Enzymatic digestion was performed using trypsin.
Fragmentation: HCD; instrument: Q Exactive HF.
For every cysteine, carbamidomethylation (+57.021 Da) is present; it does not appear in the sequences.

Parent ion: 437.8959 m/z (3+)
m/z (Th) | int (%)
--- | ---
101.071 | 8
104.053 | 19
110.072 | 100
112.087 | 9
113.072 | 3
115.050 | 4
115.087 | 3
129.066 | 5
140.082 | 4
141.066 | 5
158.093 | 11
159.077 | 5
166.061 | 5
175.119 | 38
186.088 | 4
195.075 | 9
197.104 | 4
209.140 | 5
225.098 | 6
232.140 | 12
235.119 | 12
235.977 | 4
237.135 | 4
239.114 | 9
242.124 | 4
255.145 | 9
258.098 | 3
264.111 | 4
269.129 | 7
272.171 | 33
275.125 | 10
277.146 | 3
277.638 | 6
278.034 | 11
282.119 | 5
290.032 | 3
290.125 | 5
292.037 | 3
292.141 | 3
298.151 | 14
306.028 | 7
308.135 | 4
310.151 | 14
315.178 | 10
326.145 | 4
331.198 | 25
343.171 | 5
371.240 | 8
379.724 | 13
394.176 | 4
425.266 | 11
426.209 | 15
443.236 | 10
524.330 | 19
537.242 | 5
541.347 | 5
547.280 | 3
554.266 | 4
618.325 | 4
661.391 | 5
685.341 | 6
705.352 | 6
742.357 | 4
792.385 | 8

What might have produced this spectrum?
HTAPLSSADREK (strong)

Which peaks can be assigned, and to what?
110.072 (H immonium), 112.087 (R-NH3 immonium), 239.114 (b2), 292.141 (b3-H2O), 310.151 (b3), 343.171 (internal-ADR), 547.280 (y4), 618.325 (y5), 705.352 (y6), 792.385 (y7)

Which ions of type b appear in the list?
b2 and b3.

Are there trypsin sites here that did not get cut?
Cleavage did not occur after R10; the total is 1.

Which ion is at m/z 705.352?
Identity of m/z 705.352: y6 - the last 6 residues (SADREK), charge 1+.